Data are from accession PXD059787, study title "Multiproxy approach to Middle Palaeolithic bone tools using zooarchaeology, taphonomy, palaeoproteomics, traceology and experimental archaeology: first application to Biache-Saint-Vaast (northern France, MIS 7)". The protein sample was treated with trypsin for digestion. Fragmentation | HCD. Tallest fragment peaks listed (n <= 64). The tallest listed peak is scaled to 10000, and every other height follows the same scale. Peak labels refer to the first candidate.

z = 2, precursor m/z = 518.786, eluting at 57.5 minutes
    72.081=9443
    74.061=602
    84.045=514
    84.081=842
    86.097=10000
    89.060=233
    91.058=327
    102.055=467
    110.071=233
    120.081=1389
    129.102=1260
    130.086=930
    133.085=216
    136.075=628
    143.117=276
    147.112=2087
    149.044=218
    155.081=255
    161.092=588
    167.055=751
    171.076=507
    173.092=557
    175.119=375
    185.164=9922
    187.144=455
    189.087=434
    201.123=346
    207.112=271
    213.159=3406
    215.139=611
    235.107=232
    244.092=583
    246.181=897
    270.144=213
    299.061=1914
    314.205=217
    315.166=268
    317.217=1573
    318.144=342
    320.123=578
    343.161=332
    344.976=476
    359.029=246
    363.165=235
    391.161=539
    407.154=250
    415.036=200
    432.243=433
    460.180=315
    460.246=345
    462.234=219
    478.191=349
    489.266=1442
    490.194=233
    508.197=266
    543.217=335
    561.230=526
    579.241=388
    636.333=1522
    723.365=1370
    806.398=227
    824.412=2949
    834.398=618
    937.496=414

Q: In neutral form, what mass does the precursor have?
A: 1035.557 Da, from (m/z − 1.00728) × 2.

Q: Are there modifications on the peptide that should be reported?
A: No, nothing to report.

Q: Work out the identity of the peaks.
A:
72.081	V immonium
74.061	T immonium
84.081	K-NH3 immonium
86.097	L/I immonium
120.081	F immonium
129.102	y1-H2O
130.086	y1-NH3
147.112	y1
161.092	internal TS-CO
171.076	internal TS-H2O
185.164	a2
187.144	internal LT-CO
189.087	internal TS
207.112	internal SF-CO
213.159	b2
215.139	internal LT
235.107	internal SF
244.092	internal GDA
246.181	y2
314.205	b3
317.217	y3
320.123	internal FGD
343.161	internal GDAV
391.161	internal FGDA
407.154	internal SFGD
432.243	y4
460.246	y9-H2O^2
489.266	y5
636.333	y6
723.365	y7
806.398	y8-H2O
824.412	y8
937.496	y9

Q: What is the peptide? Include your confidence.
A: VLTSFGDAVK (prob. 99%)

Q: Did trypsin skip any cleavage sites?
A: Missed cleavages: none.